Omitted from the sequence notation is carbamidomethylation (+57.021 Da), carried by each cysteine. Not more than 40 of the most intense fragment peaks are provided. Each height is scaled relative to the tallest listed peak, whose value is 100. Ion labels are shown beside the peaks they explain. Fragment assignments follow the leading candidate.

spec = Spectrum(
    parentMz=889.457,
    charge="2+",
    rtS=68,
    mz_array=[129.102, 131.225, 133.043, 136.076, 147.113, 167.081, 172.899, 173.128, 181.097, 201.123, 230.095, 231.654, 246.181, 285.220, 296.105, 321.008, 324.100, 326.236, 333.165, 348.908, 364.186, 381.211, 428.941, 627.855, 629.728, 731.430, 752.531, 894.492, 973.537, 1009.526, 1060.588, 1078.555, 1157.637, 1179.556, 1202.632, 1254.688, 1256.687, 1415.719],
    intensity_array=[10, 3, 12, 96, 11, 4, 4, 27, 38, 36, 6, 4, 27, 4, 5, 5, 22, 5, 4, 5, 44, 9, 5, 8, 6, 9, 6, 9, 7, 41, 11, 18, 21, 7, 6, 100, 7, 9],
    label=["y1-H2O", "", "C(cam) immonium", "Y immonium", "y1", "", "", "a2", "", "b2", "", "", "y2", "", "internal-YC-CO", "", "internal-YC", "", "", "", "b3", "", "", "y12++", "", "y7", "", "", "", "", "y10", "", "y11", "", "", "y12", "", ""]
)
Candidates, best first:
- SLYCPPSLEGTVIDVK - 0.99
Chemical formula: C79H128N18O26S
Monoisotopic mass: 1776.8968 Da
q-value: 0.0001
Organism: Helicobacter pylori
Measured neutral mass: 1776.899 Da

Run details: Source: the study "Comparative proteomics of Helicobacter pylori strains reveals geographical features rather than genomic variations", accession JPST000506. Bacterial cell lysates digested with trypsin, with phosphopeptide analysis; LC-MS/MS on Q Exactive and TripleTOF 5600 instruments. The peptides result from digestion with trypsin.